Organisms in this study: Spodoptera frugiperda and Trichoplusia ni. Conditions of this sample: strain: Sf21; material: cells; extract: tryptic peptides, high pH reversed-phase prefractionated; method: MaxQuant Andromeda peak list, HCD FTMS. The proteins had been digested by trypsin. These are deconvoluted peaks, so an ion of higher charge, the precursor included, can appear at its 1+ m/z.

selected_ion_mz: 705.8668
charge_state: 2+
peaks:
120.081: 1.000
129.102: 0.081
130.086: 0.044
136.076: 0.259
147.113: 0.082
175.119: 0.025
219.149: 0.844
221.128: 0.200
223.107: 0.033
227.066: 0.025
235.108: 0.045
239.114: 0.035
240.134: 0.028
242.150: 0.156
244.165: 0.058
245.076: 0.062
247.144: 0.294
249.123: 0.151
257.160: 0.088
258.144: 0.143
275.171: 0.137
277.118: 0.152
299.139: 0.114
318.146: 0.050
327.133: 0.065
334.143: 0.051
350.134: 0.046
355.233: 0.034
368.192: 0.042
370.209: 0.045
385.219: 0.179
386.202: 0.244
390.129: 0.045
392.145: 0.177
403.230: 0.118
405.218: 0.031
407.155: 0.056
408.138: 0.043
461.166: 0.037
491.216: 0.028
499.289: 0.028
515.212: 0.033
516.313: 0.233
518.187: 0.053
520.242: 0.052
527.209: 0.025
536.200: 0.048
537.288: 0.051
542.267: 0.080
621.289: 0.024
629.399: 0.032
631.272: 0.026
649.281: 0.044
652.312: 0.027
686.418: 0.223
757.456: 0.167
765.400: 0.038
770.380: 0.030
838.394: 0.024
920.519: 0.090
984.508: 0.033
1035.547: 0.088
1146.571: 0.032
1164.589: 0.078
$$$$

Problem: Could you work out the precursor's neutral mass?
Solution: 1409.719 Da = 2 × (m/z − 1.00728).

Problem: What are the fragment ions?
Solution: 147.11 -> y1 | 275.17 -> y2 | 403.23 -> y3 | 516.31 -> y4 | 629.40 -> y5 | 686.42 -> y6 | 757.46 -> y7 | 920.52 -> y8 | 1035.55 -> y9 | 1164.59 -> y10 | 247.14 -> b2 | 491.22 -> b4 | 129.10 -> y1-18 | 130.09 -> y1-17 | 257.16 -> y2-18 | 258.14 -> y2-17 | 385.22 -> y3-18 | 386.20 -> y3-17 | 499.29 -> y4-17 | 1146.57 -> y10-18 | 219.15 -> a2 | 227.07 -> internal ED-18 | 235.11 -> internal YA | 242.15 -> internal IQ | 245.08 -> internal ED | 249.12 -> internal FE-28 | 277.12 -> internal FE | 350.13 -> internal DYA | 355.23 -> internal IIQ | 370.21 -> internal IQQ | 390.13 -> internal EDY-18 | 392.15 -> internal FED | 407.16 -> internal DYAG | 408.14 -> internal EDY | 120.08 -> imm F | 136.08 -> imm Y

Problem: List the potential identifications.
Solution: VFEDYAGIIQQK
Estimated confidence: 99%

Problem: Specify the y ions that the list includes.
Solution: y1, y2, y3, y4, y5, y6, y7, y8, y9 and y10.

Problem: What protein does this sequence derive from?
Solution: SFRICE_016576 (LOC118273218, A0A2H1VDL8, Spodoptera frugiperda), residues 61 to 72 (not unique: other genes encoding it, 1).